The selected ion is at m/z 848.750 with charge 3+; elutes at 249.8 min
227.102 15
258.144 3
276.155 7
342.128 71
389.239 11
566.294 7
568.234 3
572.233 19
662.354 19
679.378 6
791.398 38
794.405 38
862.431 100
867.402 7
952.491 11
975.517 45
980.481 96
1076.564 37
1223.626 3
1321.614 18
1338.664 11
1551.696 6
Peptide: LISHDIDWPEDFTIAEC[Carbamidomethyl]LLEK (confidence 99%)
Calculated mass: 2543.2254 Da
Explained intensity: 96%
Peak assignments: 276.16: y(2) | 389.24: y(3) | 662.35: y(5) | 791.40: y(6) | 862.43: y(7) | 975.52: y(8) | 1076.56: y(9) | 1223.63: y(10) | 1338.66: y(11) | 566.29: b(5) | 679.38: b(6) | 794.41: b(7) | 980.48: b(8) | 1321.61: b(11) | 258.14: y(2)-H2O | 867.40: y(14)-NH3 2+ | 1551.70: b(13)-H2O | 952.49: a(8) | 227.10: PE internal | 342.13: PED internal

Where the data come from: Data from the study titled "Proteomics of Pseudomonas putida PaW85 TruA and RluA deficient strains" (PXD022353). The sample comes from Pseudomonas putida KT2440. Sample conditions: strain: PaW85 (KT2440 isogenic); material: whole cells; genotype: rluA deletion; medium: M9 glucose + casamino acids; time: mid-log phase. The proteins had been digested by trypsin. MS used: LTQ Orbitrap XL.